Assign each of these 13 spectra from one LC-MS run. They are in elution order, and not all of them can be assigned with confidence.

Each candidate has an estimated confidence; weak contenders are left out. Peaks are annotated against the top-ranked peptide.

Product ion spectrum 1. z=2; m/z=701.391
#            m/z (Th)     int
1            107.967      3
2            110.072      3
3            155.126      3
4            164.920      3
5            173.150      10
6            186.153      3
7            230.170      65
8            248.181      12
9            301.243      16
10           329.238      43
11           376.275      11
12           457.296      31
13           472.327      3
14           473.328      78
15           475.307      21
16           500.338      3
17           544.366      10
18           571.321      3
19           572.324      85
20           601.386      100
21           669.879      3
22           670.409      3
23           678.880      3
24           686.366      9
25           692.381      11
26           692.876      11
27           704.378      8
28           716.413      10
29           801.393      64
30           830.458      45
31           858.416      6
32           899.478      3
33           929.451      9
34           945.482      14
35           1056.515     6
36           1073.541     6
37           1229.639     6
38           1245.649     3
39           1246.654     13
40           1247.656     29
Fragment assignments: 230.170 tag ion; 301.243 a1; 329.238 b1; 376.275 y1; 457.296 b2; 473.328 y2; 544.366 y3; 572.324 b3; 601.386 y4; 686.366 b4; 692.381 precursor-H2O++; 692.876 precursor-NH3++; 716.413 y5; 801.393 b5; 830.458 y6; 858.416 b6; 929.451 b7; 945.482 y7; 1056.515 y8-NH3; 1073.541 y8
Possible sequences:
1. [+229.1629]-VQN[+0.9840]NN[+0.9840]GAPK[+229.1629] (0.99)
Elemental formula: C54[13C]8H102N14[15N]2O20; Calculated monoisotopic mass: 1400.7665 Da; Matched intensity: 82%

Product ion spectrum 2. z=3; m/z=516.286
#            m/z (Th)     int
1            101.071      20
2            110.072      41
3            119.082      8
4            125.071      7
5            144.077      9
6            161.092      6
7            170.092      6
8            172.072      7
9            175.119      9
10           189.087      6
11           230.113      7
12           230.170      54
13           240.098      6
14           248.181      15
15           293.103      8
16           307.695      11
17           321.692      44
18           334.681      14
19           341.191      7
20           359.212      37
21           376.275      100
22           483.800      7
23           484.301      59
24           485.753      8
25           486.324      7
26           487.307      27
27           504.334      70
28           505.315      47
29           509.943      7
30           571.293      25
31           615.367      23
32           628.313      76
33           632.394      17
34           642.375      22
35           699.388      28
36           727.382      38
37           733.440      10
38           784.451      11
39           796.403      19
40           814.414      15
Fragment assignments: 101.071 Imm-Q; 161.092 ST-CO internal; 189.087 ST internal; 230.113 TQ internal; 230.170 tag ion; 359.212 b1; 376.275 y1; 486.324 y2-H2O; 487.307 y2-NH3; 504.334 y2; 571.293 b3; 615.367 y3-NH3; 628.313 b4; 632.394 y3; 699.388 a5; 727.382 b5; 733.440 y4; 796.403 b6-H2O; 814.414 b6
Possible sequences:
1. [+229.1629]-EPDGVSTQQK[+229.1629] (0.99)
Elemental formula: C60[13C]8H113N15[15N]2O23; Calculated monoisotopic mass: 1545.8404 Da; Matched intensity: 62%

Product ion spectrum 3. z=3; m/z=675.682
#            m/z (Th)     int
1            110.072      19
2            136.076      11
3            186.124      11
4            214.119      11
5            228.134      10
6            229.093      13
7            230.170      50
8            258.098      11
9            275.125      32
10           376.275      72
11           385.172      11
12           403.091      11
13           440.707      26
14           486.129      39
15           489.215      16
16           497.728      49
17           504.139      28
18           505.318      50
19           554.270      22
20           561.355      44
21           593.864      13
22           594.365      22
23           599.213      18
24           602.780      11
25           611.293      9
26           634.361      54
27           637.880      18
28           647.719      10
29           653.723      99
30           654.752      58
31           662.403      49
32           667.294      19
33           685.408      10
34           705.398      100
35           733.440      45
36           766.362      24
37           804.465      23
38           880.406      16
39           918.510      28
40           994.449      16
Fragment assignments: 110.072 Imm-H; 136.076 Imm-Y; 186.124 VN-CO internal; 214.119 VN internal; 228.134 NL internal; 229.093 NN internal; 230.170 tag ion; 275.125 b2; 376.275 y1; 385.172 b3-H2O; 440.707 b7++; 489.215 b8-NH3++; 497.728 b8++; 505.318 y2; 554.270 b9++; 602.780 b10-NH3++; 611.293 b10++; 634.361 y3; 667.294 b5; 705.398 y4; 766.362 b6; 804.465 y5; 880.406 b7; 918.510 y6; 994.449 b8
Possible sequences:
1. HHQTYVNNLNVAEEK[+229.1629] (0.99)
Elemental formula: C85[13C]4H138N25[15N]O28; Calculated monoisotopic mass: 2024.0278 Da; Matched intensity: 60%

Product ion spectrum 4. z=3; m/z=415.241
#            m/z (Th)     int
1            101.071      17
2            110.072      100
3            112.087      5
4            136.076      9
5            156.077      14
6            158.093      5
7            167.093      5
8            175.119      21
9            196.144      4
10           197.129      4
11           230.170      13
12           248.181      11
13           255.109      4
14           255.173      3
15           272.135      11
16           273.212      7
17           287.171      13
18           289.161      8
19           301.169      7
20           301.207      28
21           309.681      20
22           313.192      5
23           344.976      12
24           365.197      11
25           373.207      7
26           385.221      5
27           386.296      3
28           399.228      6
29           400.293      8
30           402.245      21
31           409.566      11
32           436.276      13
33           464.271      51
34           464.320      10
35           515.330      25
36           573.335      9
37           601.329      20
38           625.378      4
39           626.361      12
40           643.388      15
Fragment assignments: 101.071 Imm-Q; 110.072 Imm-H; 112.087 Imm-R-NH3; 136.076 Imm-Y; 158.093 y1-NH3; 175.119 y1; 230.170 tag ion; 272.135 y2-NH3; 273.212 a1; 289.161 y2; 301.169 b3++; 301.207 b1; 365.197 b4++; 385.221 y3-NH3; 402.245 y3; 409.566 precursor-NH3+++; 436.276 a2; 464.271 b2; 515.330 y4; 573.335 a3; 601.329 b3; 626.361 y5-NH3; 643.388 y5
Possible sequences:
1. [+229.1629]-AYHQLLNR (0.99)
Elemental formula: C53[13C]4H91N16[15N]O14; Calculated monoisotopic mass: 1242.7036 Da; Matched intensity: 76%

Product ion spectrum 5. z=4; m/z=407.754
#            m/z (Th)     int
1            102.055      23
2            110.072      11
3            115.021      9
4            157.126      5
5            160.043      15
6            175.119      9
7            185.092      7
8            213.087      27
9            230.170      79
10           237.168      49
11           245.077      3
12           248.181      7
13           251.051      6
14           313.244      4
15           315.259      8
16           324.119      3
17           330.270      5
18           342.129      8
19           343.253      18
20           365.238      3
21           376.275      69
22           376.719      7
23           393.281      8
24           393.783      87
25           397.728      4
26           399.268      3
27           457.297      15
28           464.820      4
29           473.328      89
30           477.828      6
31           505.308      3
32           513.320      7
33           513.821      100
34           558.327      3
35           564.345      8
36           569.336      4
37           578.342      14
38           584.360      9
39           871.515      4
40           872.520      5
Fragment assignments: 102.055 Imm-E; 185.092 PD-CO internal; 213.087 PD internal; 230.170 tag ion; 237.168 y2++; 245.077 DE internal; 315.259 a1; 324.119 PDE-H2O internal; 342.129 PDE internal; 343.253 b1; 376.275 y1; 399.268 b3-NH3++; 457.297 b2; 473.328 y2; 505.308 b5-NH3++; 513.821 b5++; 569.336 b6-H2O++; 578.342 b6++; 584.360 y3-H2O
Possible sequences:
1. [+229.1629]-INK[+229.1629]PDEPK[+229.1629] (0.99)
Elemental formula: C65[13C]12H129N14[15N]3O20; Calculated monoisotopic mass: 1626.9913 Da; Matched intensity: 71%

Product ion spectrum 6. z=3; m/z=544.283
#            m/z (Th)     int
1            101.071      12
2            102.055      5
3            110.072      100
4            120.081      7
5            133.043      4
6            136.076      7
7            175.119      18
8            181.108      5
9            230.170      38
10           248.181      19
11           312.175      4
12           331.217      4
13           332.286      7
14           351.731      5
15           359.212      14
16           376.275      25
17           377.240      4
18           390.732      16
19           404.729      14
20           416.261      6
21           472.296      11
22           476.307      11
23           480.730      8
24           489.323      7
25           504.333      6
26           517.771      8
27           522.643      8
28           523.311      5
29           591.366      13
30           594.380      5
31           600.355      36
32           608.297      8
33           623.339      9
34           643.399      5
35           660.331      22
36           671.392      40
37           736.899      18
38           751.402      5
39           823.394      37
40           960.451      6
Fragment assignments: 101.071 Imm-Q; 120.081 Imm-F; 133.043 Imm-C(cam); 230.170 tag ion; 376.275 y1; 377.240 b1; 476.307 b2; 504.333 y2; 591.366 y3; 623.339 b3; 751.402 b4
Possible sequences:
1. [+229.1629]-FVM[+15.9949]QC[+57.0215]Q[+0.9840]SQK[+229.1629] (0.65)
2. [+229.1629]-FVM[+15.9949]QC[+57.0215]QSQK[+229.1629] at M+1 (0.10)
The 1 Da shift has two readings: isotope or deamidation.

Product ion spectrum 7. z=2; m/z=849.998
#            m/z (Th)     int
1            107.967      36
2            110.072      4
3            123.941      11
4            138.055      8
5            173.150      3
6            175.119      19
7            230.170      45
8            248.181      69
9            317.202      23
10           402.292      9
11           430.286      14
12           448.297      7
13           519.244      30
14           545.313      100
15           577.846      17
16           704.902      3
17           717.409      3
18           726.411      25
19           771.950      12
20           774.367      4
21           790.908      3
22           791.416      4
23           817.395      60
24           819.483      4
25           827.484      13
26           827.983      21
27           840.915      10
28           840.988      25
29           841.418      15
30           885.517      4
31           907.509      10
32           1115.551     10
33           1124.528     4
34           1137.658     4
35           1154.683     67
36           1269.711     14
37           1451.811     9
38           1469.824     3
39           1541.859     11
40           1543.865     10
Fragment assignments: nothing assigned
Possible sequences: none found

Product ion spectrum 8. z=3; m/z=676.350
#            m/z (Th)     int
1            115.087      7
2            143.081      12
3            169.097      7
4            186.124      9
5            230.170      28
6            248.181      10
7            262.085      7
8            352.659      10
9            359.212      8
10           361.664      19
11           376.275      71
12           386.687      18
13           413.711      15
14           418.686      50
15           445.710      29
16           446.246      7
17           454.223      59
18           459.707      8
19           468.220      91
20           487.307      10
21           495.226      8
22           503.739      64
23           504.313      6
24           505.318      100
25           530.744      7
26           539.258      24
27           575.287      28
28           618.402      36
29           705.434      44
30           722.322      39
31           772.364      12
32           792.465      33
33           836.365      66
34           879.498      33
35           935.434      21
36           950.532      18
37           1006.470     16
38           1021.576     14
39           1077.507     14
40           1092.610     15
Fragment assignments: 115.087 AA-CO internal; 143.081 AA internal; 230.170 tag ion; 262.085 M[+15.9949]N internal; 359.212 b1; 376.275 y1; 446.246 b2; 487.307 y2-H2O; 505.318 y2; 575.287 b3; 618.402 y3; 705.434 y4; 722.322 b4; 772.364 b5-CH4SO; 792.465 y5; 836.365 b5; 879.498 y6; 935.434 b6; 950.532 y7; 1006.470 b7; 1021.576 y8; 1077.507 b8; 1092.610 y9
Possible sequences:
1. [+229.1629]-ESEM[+15.9949]NVAAASSSLEK[+229.1629] (0.99)
Elemental formula: C78[13C]8H145N19[15N]2O32S; Calculated monoisotopic mass: 2026.0294 Da; Matched intensity: 60%

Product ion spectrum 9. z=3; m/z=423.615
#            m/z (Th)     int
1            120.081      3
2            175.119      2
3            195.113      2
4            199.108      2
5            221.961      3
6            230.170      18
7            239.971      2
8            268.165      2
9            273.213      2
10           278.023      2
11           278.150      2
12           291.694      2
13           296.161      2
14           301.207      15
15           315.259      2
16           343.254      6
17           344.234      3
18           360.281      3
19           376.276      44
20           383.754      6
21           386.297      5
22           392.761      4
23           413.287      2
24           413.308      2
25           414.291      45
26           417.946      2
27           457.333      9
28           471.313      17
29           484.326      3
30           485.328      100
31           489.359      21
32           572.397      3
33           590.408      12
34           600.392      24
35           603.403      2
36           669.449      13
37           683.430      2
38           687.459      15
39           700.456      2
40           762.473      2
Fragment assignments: 195.113 PP internal; 199.108 PT internal; 230.170 tag ion; 273.213 a1; 278.150 PPT-H2O internal; 296.161 PPT internal; 301.207 b1; 344.234 y4++; 376.276 y1; 383.754 y5-H2O++; 386.297 a2; 392.761 y5++; 414.291 b2; 457.333 a3; 485.328 b3; 489.359 y2; 572.397 y3-H2O; 590.408 y3; 669.449 y4-H2O; 687.459 y4; 762.473 b6-H2O
Possible sequences:
1. [+229.1629]-ALAPPTIK[+229.1629] (0.99)
Elemental formula: C54[13C]8H107N11[15N]2O14; Calculated monoisotopic mass: 1267.8270 Da; Matched intensity: 80%

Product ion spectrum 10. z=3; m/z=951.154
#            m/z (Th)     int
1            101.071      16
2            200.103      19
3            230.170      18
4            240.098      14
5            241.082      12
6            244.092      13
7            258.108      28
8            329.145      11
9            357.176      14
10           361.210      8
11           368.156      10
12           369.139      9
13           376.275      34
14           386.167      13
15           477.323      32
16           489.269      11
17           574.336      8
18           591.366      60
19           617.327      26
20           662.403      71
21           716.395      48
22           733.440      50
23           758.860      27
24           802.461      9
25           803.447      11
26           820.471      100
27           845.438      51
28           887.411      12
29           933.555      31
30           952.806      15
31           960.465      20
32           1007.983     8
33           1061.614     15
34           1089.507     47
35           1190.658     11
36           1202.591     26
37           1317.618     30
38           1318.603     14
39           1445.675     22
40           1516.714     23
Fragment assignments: 101.071 Imm-Q; 200.103 QA internal; 230.170 tag ion; 240.098 QE-H2O internal; 244.092 EN internal; 258.108 QE internal; 329.145 AQE internal; 357.176 QVE internal; 368.156 QEQ-H2O internal; 376.275 y1; 386.167 QEQ internal; 477.323 y2; 574.336 y3-NH3; 591.366 y3; 662.403 y4; 733.440 y5; 802.461 y6-H2O; 803.447 y6-NH3; 820.471 y6; 933.555 y7; 1061.614 y8; 1190.658 y9
Possible sequences:
1. [+229.1629]-M[+15.9949]QQVENELDQAQEQLSAANTK[+229.1629] at M+2 (0.85)
Elemental formula: C112[13C]8H199N31[15N]2O44S; Calculated monoisotopic mass: 2848.4278 Da; Matched intensity: 59%

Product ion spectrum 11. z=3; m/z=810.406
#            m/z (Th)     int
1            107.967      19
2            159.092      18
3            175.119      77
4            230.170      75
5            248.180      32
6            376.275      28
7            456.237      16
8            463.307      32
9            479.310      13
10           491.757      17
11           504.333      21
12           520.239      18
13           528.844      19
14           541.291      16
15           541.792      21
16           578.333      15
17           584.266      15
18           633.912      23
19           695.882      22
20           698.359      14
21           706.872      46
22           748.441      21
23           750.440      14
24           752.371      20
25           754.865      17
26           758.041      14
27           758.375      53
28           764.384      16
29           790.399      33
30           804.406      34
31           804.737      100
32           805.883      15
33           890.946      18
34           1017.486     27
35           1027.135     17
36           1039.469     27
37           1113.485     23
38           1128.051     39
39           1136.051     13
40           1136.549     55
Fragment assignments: nothing assigned
Possible sequences: not identified

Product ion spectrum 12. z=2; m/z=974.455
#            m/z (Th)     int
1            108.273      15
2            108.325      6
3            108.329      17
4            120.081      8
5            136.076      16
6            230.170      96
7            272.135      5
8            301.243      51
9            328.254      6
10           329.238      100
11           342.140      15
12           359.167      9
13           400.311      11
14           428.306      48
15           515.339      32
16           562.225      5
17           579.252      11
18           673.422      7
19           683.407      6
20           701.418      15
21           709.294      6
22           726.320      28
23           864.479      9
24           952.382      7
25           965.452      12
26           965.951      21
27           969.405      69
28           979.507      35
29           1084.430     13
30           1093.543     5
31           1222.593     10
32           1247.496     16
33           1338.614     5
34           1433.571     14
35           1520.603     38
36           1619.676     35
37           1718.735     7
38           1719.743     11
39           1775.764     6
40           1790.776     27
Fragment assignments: 120.081 Imm-F; 136.076 Imm-Y; 230.170 tag ion; 272.135 y2; 301.243 a1; 329.238 b1; 342.140 y3-NH3; 359.167 y3; 400.311 a2; 428.306 b2; 515.339 b3; 562.225 y5-NH3; 579.252 y5; 673.422 a4; 683.407 b4-H2O; 701.418 b4; 709.294 y6-NH3; 726.320 y6; 864.479 b5; 952.382 y8-NH3; 965.452 precursor-H2O++; 965.951 precursor-NH3++; 969.405 y8; 979.507 b6; 1084.430 y9; 1093.543 b7; 1222.593 b8; 1247.496 y10; 1433.571 y11; 1520.603 y12; 1619.676 y13
Possible sequences:
1. [+229.1629]-VVSWYDNEFGYSN[-17.0265]R (0.70)

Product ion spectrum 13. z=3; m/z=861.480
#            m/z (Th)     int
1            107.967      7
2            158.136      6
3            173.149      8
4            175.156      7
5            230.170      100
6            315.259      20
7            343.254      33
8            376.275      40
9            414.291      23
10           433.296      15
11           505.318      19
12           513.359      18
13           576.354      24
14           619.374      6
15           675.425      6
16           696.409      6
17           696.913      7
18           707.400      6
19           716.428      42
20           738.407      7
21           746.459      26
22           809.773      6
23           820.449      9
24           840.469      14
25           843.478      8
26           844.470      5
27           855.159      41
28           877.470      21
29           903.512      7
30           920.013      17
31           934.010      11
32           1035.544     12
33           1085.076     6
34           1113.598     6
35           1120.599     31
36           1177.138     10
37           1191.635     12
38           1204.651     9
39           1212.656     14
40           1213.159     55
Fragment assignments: 230.170 tag ion; 315.259 a1; 343.254 b1; 376.275 y1; 414.291 b2; 433.296 y2; 513.359 b3; 619.374 y3; 696.409 b8++; 696.913 b8++ iso1; 716.428 y4; 820.449 b10++; 840.469 y10++; 877.470 b11++; 903.512 b6; 934.010 b12++; 1035.544 y13++; 1085.076 y14++; 1120.599 y15++; 1191.635 y8
Possible sequences:
1. [+229.1629]-IAVFNEMK[+229.1629]PENIPWGK[+229.1629] with a sodium ion in place of a proton (+21.982 Da) (unlocalised) (0.90)

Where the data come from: Species of origin: Eriocheir sinensis. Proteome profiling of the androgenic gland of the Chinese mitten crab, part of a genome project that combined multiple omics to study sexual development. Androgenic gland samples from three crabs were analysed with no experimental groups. For digestion, trypsin was used. Instrument: Q Exactive HF, HCD.